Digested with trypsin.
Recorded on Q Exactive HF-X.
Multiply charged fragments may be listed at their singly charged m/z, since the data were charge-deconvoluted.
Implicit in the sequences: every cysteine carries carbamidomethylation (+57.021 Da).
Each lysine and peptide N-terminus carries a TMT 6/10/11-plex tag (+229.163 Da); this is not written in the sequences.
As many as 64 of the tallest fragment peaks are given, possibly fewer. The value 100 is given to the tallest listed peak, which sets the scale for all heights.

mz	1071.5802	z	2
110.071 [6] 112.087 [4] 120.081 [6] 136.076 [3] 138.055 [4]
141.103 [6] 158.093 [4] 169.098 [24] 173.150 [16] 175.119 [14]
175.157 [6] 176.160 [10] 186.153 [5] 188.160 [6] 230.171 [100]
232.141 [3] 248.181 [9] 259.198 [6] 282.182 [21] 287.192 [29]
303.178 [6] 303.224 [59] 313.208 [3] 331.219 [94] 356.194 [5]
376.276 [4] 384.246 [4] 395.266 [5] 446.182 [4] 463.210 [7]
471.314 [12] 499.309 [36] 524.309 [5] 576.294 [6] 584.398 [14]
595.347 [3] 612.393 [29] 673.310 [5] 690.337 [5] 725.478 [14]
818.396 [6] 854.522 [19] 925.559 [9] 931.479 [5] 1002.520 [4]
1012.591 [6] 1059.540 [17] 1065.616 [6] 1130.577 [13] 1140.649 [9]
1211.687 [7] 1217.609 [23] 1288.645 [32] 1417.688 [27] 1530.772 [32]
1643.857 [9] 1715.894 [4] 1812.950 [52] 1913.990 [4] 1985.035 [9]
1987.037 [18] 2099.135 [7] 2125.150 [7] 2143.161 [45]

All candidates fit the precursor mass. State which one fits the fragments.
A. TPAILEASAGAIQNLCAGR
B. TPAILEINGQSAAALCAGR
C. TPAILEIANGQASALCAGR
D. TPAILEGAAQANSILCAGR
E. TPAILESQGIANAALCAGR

A, sequence TPAILEASAGAIQNLCAGR. Matched fragment ions of the b and y series: 25 for A, 14 for B, 14 for C, 14 for D and 14 for E.

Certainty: 99%
Peak identities: 175.119 y1, 232.141 y2, 303.178 y3, 463.210 y4, 576.294 y5, 690.337 y6, 818.396 y7, 931.479 y8, 1002.520 y9, 1059.540 y10, 1130.577 y11, 1217.609 y12, 1288.645 y13, 1417.688 y14, 1530.772 y15, 1643.857 y16, 331.219 b1, 499.309 b3, 612.393 b4, 725.478 b5, 854.522 b6, 925.559 b7, 1012.591 b8, 1140.649 b10, 1211.687 b11, 158.093 y1-NH3, 446.182 y4-NH3, 673.310 y6-NH3, 1065.616 b9-H2O, 303.224 a1, 471.314 a3, 584.398 a4, 141.103 int. PA-CO, 169.098 int. PA, 282.182 int. PAI, 356.194 int. IQN, 395.266 int. PAIL, 524.309 int. PAILE, 595.347 int. PAILEA, 112.087 imm. R-NH3, 230.171 intact tag